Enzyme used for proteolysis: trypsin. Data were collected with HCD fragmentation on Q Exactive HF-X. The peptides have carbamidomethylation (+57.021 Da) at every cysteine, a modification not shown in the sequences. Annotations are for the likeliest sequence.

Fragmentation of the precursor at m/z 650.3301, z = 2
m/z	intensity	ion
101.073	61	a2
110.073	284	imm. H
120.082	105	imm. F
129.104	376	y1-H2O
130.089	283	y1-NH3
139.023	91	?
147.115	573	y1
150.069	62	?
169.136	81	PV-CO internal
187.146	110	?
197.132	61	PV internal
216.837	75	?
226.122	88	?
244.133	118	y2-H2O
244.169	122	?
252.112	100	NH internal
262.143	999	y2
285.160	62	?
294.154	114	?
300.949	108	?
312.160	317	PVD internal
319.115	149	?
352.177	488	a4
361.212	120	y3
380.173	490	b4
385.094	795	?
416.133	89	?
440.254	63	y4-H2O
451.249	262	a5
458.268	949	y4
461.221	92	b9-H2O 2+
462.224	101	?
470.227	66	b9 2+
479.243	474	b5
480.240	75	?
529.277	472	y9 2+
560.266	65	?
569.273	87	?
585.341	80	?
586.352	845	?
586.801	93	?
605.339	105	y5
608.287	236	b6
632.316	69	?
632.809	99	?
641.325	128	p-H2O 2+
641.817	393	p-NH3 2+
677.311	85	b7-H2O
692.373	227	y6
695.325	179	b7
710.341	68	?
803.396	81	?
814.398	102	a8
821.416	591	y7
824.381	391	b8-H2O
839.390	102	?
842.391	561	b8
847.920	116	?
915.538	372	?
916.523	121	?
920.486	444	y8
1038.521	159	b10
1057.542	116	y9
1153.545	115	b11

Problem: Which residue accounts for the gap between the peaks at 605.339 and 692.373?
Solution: The interval measures 87.034 and matches serine (S), residue mass 87.032.

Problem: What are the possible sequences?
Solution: GANHVESFPVDK 0.99

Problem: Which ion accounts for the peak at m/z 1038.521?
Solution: For m/z 1038.521, the assignment is b10: the first 10 residues (GANHVESFPV), charge 1+.

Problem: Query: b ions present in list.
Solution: b4, b5, b6, b7, b8, b9, b10 and b11.

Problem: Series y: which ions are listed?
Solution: y1, y2, y3, y4, y5, y6, y7, y8 and y9.

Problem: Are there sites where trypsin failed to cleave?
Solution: None.